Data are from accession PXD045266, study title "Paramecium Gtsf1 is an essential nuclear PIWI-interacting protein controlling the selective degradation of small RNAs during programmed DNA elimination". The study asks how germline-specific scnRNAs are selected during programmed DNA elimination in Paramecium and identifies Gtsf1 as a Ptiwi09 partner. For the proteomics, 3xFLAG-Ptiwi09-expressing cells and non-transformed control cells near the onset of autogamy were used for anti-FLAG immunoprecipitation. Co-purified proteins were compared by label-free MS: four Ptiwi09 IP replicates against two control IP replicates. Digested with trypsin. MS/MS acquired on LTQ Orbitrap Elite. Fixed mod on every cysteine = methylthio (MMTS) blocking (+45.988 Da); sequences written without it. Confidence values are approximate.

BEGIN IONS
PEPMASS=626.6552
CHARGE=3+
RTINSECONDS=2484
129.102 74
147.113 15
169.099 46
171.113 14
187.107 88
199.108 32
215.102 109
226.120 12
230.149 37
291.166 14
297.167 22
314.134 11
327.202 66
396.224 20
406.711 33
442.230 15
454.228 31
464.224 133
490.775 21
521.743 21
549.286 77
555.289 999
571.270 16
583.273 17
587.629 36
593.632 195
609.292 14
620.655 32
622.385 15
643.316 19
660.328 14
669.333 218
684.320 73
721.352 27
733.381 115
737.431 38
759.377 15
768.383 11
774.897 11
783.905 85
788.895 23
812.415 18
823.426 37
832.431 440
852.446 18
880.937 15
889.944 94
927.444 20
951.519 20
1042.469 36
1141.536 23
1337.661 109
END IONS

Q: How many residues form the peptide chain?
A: Length: 17 residues.

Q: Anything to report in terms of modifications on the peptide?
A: Modifications to report: none.

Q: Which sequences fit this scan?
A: VDPTKPVVDDKTEYGSK, confident

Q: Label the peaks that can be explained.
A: 147.113 -> y1 +K, 291.166 -> y3 +GS, 454.228 -> y4 +Y, 583.273 -> y5 +E, 684.320 -> y6 +T, 812.415 -> y7 +K, 406.711 -> y7^2+, 927.444 -> y8 +D, 464.224 -> y8^2+, 1042.469 -> y9 +D, 521.743 -> y9^2+, 1141.536 -> y10 +V, 571.270 -> y10^2+, 1337.661 -> y12 +PV, 669.333 -> y12^2+, 733.381 -> y13^2+ +K, 783.905 -> y14^2+ +T, 832.431 -> y15^2+ +P, 555.289 -> y15^3+, 889.944 -> y16^2+ +D, 593.632 -> y16^3+, 215.102 -> b2 +VD, 951.519 -> b9, 129.102 -> y1-H2O, 660.328 -> y12-H2O^2+, 774.897 -> y14-H2O^2+, 823.426 -> y15-H2O^2+, 880.937 -> y16-H2O^2+, 187.107 -> a2, 620.655 -> precursor-H2O^3+, 171.113 -> int. PT-CO, 199.108 -> int. PT, 230.149 -> int. TK, 314.134 -> int. DPT, 327.202 -> int. PTK, 442.230 -> int. DPTK